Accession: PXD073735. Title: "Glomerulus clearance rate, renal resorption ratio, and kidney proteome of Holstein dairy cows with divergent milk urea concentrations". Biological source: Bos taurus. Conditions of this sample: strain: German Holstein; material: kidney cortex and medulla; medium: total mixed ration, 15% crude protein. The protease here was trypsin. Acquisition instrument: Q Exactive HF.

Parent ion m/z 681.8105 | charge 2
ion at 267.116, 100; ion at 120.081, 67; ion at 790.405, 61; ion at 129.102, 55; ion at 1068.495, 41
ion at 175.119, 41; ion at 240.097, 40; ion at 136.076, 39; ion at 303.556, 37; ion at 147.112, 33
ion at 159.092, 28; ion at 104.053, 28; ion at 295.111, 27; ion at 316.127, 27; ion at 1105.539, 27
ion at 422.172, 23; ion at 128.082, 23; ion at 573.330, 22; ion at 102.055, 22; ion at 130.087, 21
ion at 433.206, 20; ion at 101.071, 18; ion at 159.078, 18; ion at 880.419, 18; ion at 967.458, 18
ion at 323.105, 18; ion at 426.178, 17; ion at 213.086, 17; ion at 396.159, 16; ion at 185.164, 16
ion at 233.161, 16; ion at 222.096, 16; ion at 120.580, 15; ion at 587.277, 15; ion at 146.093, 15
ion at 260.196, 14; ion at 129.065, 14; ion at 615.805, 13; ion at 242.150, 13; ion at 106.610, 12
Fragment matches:
y1 +K	147.112
y2 +I	260.196
y7	880.419
y8 +S	967.458
y9 +T	1068.495
b2 +MY	295.111
b3 +T	396.159
y1-18	129.102
y1-17	130.087
a2	267.116
immonium M	104.053
immonium Y	136.076
Peptide call: MYTSMSDC[+71.0371]LIK
How sure: very strong, 99%
Modified residues: propionamide on C8; Calculated mass: 1361.6029 Da; Cleavages seen: 5 of 10; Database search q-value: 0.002; From protein: Mitochondrial glutamate carrier 1 (SLC25A22, Q08DK4); Taxon: Bos taurus; Precursor neutral mass: 1361.606 Da; Residues the ladder does not order: M1-Y2, M5-L9